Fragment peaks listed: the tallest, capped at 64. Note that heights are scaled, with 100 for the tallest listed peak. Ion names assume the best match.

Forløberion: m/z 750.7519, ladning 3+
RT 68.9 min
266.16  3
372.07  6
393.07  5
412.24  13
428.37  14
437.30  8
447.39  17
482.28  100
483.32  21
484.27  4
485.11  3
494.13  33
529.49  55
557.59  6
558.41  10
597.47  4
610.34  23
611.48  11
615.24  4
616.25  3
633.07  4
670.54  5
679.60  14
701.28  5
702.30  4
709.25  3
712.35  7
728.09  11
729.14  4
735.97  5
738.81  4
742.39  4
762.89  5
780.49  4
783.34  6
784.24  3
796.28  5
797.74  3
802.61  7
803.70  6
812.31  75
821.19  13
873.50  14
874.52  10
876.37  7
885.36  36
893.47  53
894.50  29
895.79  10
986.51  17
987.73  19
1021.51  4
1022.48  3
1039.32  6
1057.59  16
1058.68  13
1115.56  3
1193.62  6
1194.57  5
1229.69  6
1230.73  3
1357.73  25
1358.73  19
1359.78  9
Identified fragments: 482.28 y4, 610.34 y5, 893.47 y8, 447.39 y8^2+, 1021.51 y9, 1193.62 y11, 597.47 y11^2+, 633.07 y12^2+, 701.28 b4, 873.50 b6, 437.30 b6^2+, 986.51 b7, 1057.59 b8, 529.49 b8^2+, 1229.69 b10, 615.24 b10^2+, 1357.73 b11, 679.60 b11^2+, 728.09 b12^2+, 821.19 b14^2+, 885.36 b15^2+, 670.54 b11-H2O^2+, 812.31 b14-H2O^2+, 483.32 y4 isotope, 611.48 y5 isotope, 874.52 b6 isotope, 894.50 y8 isotope, 1058.68 b8 isotope, 1194.57 y11 isotope, 1230.73 b10 isotope, 1358.73 b11 isotope
Peptide: [TMT6plex]-PFQVTALAGDQPSVQPPLR [almost certain]
Modifications: a TMT 6/10/11-plex tag on the N-terminus; Chemical formula: C99[13C]4H165N26[15N]O29; Calculated monoisotopic mass: 2249.2371 Da; Intensity explained: 74%; Backbone bonds with an ion: 9 of 18; Cleavage: one end was not made by the enzyme; Residues the ladder does not order: P1-V4, T5-A6, G9-D10, S13-V14, P16-R19

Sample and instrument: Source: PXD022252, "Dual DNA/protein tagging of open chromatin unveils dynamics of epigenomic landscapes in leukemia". The biological source of the sample is Homo sapiens. For digestion, trypsin was used. Peptides were fragmented with CID and the spectra were recorded on LTQ Orbitrap. Fragments were measured at unit resolution, so match them within 0.5 m/z.